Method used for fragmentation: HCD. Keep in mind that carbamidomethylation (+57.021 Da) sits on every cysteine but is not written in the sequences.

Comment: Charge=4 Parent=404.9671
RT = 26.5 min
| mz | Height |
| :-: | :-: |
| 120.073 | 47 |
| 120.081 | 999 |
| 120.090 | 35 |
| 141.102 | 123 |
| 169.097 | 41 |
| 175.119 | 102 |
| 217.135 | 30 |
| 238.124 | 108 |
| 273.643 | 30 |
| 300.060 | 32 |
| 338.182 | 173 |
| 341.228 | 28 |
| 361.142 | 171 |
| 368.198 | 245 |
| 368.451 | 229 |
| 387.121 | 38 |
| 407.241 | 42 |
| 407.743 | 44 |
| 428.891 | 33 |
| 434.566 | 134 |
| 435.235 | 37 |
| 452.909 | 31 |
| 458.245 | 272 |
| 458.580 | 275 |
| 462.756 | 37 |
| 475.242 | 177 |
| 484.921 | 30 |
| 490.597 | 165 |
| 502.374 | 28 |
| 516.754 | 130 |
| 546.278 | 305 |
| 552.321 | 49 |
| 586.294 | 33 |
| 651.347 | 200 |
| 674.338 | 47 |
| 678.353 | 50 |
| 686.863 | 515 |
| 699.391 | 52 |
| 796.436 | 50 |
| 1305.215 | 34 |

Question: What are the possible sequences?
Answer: FPALRPGGFQAHYR
Match confidence: 99%

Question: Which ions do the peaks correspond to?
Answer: immonium F 120.081 | PA-CO internal 141.102 | PA internal 169.097 | y1 175.119 | a2 217.135 | y3++ 238.124 | y4++ 273.643 | y2 338.182 | ALR internal 341.228 | y13++++ 368.198 | y13++++ iso1 368.451 | y11+++ 434.566 | y12+++ 458.245 | y12+++ iso1 458.580 | y3 475.242 | y13+++ 490.597 | y9++ 516.754 | y4 546.278 | y10-NH3++ 586.294 | y11++ 651.347 | y5 674.338 | y12-NH3++ 678.353 | y12++ 686.863